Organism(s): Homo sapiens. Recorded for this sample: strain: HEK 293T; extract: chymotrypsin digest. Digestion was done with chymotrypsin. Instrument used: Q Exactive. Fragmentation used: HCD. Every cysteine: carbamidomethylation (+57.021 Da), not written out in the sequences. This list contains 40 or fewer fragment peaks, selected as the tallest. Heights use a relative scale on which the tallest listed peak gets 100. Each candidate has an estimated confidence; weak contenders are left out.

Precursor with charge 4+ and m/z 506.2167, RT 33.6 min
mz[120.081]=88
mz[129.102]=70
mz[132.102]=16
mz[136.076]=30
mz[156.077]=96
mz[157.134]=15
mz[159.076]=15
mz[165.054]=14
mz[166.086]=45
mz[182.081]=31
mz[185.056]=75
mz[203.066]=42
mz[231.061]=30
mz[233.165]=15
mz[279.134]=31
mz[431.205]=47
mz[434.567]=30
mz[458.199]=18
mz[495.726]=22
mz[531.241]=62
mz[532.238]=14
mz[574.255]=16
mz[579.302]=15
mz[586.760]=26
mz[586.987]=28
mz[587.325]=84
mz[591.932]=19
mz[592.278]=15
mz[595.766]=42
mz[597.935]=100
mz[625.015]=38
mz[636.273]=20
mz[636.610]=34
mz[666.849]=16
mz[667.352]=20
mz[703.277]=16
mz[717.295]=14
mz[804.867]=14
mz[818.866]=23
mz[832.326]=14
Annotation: y1 = 156.077, y6++ = 431.205, y7++ = 495.726, y8++ = 531.241, y9++ = 595.766, y14+++ = 574.255, y15+++ = 597.935, y16+++ = 636.273, b2 = 231.061, b4 = 458.199, b7 = 703.277, b8 = 832.326, y9-H2O++ = 586.760, a2 = 203.066, imm(F) = 120.081, y16+++ isotope = 636.610
Peptide: DDARMGGEEAEIRFCEH
ID confidence: 0.99
Modified residues: only the fixed ones
Monoisotopic mass: 2020.8367 Da
Error: +0.5 ppm
Matched intensity: 49%
Bonds covered: 10 of 16
Protein: ATP-dependent RNA helicase A (DHX9, Q08211)
Neutral mass: 2020.838 Da
Specificity: one end was not made by the enzyme
Order not shown by the fragments: M5-G7, I12-E16